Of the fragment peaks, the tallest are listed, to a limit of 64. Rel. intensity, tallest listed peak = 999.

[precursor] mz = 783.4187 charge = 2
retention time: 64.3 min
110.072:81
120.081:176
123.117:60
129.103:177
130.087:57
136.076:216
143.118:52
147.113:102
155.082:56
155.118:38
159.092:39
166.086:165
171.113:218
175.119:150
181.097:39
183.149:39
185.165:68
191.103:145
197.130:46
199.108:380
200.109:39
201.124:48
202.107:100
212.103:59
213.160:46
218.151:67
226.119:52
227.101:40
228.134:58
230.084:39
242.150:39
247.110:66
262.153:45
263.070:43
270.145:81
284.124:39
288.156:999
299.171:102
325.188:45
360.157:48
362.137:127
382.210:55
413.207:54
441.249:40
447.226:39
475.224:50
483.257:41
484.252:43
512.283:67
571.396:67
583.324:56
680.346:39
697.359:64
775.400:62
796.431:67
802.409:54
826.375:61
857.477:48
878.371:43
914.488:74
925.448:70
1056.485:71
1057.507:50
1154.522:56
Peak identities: {"191.10": "y2", "288.16": "y3", "228.13": "b3", "299.17": "b4", "441.25": "b6", "512.28": "b7", "583.32": "b8", "697.36": "b9", "796.43": "b10", "270.15": "y3-H2O", "129.10": "a2", "212.10": "internal GPG", "325.19": "internal PGGI"}
Interpretation: VGAAAAAANVTGPGGIPTA - 99%
Modified residues: none
Elemental formula: C67H112N20O23
Monoisotopic mass: 1564.8209 Da
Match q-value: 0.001
From protein: Store-operated calcium entry-associated regulatory factor (Esi_0025_0068, D7FTF2)
Protein positions: 162-180
Species: Ectocarpus siliculosus
Neutral mass: 1564.823 Da

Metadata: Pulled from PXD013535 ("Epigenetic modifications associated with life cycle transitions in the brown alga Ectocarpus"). The material is from Ectocarpus siliculosus. Conditions of this sample: strain: Ec32; material: histones from isolated nuclei; extract: acid-extracted histones, SDS-PAGE gel band, protease digest. Peptides were produced with trypsin as the protease. Tandem mass spectra were obtained on Q Exactive HF-X by means of HCD fragmentation.